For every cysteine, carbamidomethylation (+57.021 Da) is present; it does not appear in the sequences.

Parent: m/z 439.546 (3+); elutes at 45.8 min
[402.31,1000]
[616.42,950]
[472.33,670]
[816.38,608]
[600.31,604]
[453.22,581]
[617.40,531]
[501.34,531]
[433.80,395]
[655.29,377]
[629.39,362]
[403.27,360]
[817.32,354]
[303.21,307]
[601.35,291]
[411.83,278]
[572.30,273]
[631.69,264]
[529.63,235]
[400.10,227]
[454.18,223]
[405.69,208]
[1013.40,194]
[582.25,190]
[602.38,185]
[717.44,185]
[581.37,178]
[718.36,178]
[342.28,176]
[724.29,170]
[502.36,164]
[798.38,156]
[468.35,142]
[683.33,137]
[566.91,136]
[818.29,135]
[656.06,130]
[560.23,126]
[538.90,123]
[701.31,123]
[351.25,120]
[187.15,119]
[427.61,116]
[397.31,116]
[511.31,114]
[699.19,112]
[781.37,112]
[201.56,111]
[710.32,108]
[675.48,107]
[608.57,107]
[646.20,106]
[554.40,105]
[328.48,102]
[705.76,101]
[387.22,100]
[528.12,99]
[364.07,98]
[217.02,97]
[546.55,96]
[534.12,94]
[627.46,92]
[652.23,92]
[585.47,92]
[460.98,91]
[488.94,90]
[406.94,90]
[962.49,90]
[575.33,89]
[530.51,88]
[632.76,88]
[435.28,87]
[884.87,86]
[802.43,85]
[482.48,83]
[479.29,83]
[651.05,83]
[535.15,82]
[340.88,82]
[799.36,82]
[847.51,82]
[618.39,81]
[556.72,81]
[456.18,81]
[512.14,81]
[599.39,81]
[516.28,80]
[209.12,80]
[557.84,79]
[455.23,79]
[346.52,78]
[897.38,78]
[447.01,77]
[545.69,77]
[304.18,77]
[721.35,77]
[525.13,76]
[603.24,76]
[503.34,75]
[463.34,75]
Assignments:
y2	303.21
y3	402.31
y4	501.34
y5	616.42
y6	717.44
b2	209.12
b4	453.22
b5	600.31
b6	701.31
b6++	351.25
b7	816.38
b7-H2O	798.38
b8-H2O	897.38
parent-H2O+++	433.80
y3 13C	403.27
b4 13C	454.18
y4 13C	502.36
b5 13C	601.35
b7-H2O 13C	799.36
b7 13C	817.32
Potential peptides: {"HAEDFTDVVQR": "99%"}
Chemical formula: C56H85N17O20
Calculated mass: 1315.6157 Da
Protein: Lysine-specific demethylase 9 (RSBN1, Q5VWQ0)
Position in protein: 623-633
Species: Homo sapiens
Neutral mass: 1315.616 Da
Order not fixed by the main ion series: H1-A2, E3-D4, Q10-R11

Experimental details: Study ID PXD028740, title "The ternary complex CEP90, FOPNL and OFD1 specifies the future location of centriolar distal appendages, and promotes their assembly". The biological source of the sample is Homo sapiens. Recorded for this sample: strain: HEK293 Flp-In T-REx; material: centrosome-nucleus complexes; extract: streptavidin pull-down (BioID). enzyme=trypsin. Measured on Orbitrap Fusion (CID). Expect fragment mass errors of up to 0.5 m/z.